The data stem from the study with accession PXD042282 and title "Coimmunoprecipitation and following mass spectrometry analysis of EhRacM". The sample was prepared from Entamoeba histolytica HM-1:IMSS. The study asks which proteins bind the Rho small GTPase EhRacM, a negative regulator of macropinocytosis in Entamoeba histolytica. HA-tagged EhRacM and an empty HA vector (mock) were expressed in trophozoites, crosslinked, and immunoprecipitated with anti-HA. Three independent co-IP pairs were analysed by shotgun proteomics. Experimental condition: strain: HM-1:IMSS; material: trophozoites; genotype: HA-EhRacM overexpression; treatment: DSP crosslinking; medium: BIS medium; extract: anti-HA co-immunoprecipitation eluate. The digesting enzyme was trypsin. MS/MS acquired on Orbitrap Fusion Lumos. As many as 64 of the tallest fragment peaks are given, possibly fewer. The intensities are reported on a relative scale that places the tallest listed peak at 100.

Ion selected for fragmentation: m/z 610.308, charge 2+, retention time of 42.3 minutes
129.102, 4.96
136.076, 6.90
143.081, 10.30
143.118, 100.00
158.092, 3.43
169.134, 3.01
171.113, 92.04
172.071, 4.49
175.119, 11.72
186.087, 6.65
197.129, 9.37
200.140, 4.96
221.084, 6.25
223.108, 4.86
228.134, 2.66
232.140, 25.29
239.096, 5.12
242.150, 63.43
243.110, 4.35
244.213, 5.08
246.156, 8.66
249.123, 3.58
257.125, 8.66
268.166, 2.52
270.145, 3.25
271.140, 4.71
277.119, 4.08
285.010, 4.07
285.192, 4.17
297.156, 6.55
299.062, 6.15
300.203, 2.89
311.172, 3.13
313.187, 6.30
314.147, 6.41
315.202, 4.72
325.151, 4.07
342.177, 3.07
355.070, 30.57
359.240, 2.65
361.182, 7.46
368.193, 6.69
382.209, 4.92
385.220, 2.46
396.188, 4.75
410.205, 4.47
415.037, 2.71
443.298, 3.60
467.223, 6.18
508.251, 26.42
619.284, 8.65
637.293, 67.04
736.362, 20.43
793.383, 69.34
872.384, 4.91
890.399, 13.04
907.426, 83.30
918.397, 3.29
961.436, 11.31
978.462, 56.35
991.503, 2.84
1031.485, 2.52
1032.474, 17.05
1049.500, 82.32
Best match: AVAANGVEFEGR (prob. 0.99)
Backbone bonds with an ion: 10 of 11
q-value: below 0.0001
Taxon: Entamoeba histolytica
Residues whose order the peaks leave open: A1-V2
Interpreted peaks:
129.102, 4.96 = n/a
136.076, 6.90 = n/a
143.081, 10.30 = int AA
143.118, 100.00 = a2+
158.092, 3.43 = y1-NH3+
169.134, 3.01 = n/a
171.113, 92.04 = b2+
172.071, 4.49 = int NG
175.119, 11.72 = y1+
186.087, 6.65 = int AN
197.129, 9.37 = n/a
200.140, 4.96 = n/a
221.084, 6.25 = n/a
223.108, 4.86 = n/a
228.134, 2.66 = n/a
232.140, 25.29 = y2+
239.096, 5.12 = n/a
242.150, 63.43 = b3+
243.110, 4.35 = int ANG
244.213, 5.08 = n/a
246.156, 8.66 = n/a
249.123, 3.58 = int EF-CO
257.125, 8.66 = int AAN
268.166, 2.52 = n/a
270.145, 3.25 = n/a
271.140, 4.71 = int NGV
277.119, 4.08 = int EF
285.010, 4.07 = n/a
285.192, 4.17 = a4+
297.156, 6.55 = n/a
299.062, 6.15 = n/a
300.203, 2.89 = n/a
311.172, 3.13 = n/a
313.187, 6.30 = b4+
314.147, 6.41 = int AANG
315.202, 4.72 = n/a
325.151, 4.07 = n/a
342.177, 3.07 = int ANGV
355.070, 30.57 = n/a
359.240, 2.65 = n/a
361.182, 7.46 = y3+
368.193, 6.69 = n/a
382.209, 4.92 = n/a
385.220, 2.46 = n/a
396.188, 4.75 = n/a
410.205, 4.47 = b5-NH3+
415.037, 2.71 = n/a
443.298, 3.60 = n/a
467.223, 6.18 = b6-NH3+
508.251, 26.42 = y4+
619.284, 8.65 = y5-H2O+
637.293, 67.04 = y5+
736.362, 20.43 = y6+
793.383, 69.34 = y7+
872.384, 4.91 = n/a
890.399, 13.04 = y8-NH3+
907.426, 83.30 = y8+
918.397, 3.29 = n/a
961.436, 11.31 = y9-NH3+
978.462, 56.35 = y9+
991.503, 2.84 = n/a
1031.485, 2.52 = y10-H2O+
1032.474, 17.05 = y10-NH3+
1049.500, 82.32 = y10+